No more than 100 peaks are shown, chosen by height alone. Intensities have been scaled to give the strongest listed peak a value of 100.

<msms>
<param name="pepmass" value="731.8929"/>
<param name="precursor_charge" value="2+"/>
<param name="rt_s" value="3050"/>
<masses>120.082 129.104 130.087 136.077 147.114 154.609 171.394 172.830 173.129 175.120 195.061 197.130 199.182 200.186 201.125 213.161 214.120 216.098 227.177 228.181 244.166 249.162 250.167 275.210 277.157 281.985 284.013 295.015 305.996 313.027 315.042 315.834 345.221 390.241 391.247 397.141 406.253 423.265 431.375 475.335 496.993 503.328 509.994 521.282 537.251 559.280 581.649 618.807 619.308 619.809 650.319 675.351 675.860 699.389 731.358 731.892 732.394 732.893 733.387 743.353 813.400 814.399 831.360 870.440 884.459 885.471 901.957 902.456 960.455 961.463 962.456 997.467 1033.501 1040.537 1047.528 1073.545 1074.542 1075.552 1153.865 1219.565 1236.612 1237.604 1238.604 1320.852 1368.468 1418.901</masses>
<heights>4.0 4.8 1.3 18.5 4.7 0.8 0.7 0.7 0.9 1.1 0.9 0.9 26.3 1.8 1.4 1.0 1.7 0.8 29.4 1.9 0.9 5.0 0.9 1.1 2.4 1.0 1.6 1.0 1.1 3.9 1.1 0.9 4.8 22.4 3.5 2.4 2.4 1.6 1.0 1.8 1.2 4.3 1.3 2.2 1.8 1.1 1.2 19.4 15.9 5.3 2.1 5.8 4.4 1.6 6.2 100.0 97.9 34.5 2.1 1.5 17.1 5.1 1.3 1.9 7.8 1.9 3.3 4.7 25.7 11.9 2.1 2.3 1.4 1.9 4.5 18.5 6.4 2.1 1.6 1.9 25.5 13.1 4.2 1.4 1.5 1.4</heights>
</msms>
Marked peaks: 120.08 [imm F], 129.10 [y1-H2O+], 130.09 [y1-NH3+], 136.08 [imm Y], 147.11 [y1+], 199.18 [a2+], 200.19 [a2+ 13C], 227.18 [b2+], 228.18 [b2+ 13C], 249.16 [int(LY-CO)], 250.17 [int(LY-CO) 13C], 275.21 [y2+], 277.16 [int(LY)], 390.24 [b3+], 391.25 [b3+ 13C], 406.25 [y3+], 475.34 [a4+], 503.33 [b4+], 521.28 [y4+], 618.81 [y9++], 619.31 [y9++ 13C], 619.81 [y9++ 13C2], 650.32 [y5+], 675.35 [y10++], 731.89 [precursor++], 732.39 [precursor++ 13C], 732.89 [precursor++ 13C2], 960.46 [y7+], 961.46 [y7+ 13C], 1073.55 [y8+], 1074.54 [y8+ 13C], 1075.55 [y8+ 13C2], 1236.61 [y9+]
Proposed sequence: ILYLFYEDMKK
Certainty: 0.99
PTMs: none; Molecular formula: C71H107N13O18S; Calculated mass: 1461.7578 Da; Precursor error: +9.2 ppm; From protein: Sulfotransferase 1C4 (SULT1C4, O75897); Location: 195-205; Organism: Homo sapiens; Observed mass: 1461.771 Da

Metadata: Sample: Homo sapiens. Enzymatic digestion was performed using trypsin. Dissociation method: HCD.